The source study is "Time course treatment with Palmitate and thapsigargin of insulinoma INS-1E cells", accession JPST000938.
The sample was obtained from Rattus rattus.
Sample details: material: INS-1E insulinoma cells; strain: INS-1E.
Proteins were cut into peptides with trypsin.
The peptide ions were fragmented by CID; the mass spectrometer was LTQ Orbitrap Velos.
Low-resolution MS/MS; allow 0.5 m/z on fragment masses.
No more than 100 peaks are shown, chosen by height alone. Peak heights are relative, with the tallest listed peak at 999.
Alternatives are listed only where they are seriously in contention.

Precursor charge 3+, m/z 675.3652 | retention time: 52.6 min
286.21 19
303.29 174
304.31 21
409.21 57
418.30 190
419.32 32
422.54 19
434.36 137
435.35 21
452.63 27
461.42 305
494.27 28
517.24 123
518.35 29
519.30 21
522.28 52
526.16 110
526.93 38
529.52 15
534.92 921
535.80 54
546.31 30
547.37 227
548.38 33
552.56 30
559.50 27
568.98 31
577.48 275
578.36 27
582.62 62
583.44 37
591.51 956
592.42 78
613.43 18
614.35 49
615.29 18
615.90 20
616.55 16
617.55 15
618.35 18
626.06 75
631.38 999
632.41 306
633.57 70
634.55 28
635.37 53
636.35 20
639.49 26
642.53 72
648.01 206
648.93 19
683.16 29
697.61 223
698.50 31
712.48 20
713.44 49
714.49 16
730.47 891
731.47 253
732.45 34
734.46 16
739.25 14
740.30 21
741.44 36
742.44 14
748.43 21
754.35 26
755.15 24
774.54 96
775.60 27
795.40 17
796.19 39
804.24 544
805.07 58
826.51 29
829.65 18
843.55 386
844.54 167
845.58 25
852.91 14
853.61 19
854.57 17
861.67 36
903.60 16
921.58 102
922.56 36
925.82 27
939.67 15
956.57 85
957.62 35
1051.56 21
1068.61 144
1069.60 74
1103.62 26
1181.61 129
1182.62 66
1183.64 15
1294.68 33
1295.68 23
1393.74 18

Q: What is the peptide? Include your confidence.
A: (+304.21)-ELINM(+15.99)M(+15.99)LLVNVDQR [very high]

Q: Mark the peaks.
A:
303.29 → y2
418.30 → y3
419.32 → y3 13C
434.36 → b1
435.35 → b1 13C
461.42 → b5²⁺
517.24 → y4
518.35 → y4 13C
534.92 → b6²⁺
547.37 → b2
548.38 → b2 13C
552.56 → y9²⁺
591.51 → b7²⁺
614.35 → y5-NH3
615.29 → y5-NH3 13C
626.06 → y10²⁺
631.38 → y5
632.41 → y5 13C
642.53 → b3-H2O
648.01 → b8²⁺
697.61 → b9²⁺
713.44 → y6-NH3
714.49 → y6-NH3 13C
730.47 → y6
731.47 → y6 13C
774.54 → b4
775.60 → b4 13C
796.19 → y13²⁺
804.24 → b11²⁺
826.51 → y7-NH3
843.55 → y7
844.54 → y7 13C
861.67 → b12²⁺
921.58 → b5
922.56 → b5 13C
956.57 → y8
957.62 → y8 13C
1051.56 → b6-NH3
1068.61 → b6
1069.60 → b6 13C
1103.62 → y9
1181.61 → b7
1182.62 → b7 13C
1294.68 → b8
1295.68 → b8 13C

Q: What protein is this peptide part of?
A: Serine/threonine-protein kinase DCLK1 (Dclk1, O08875, Rattus norvegicus), residues 315 to 328; it is shared, with other genes numbering 1.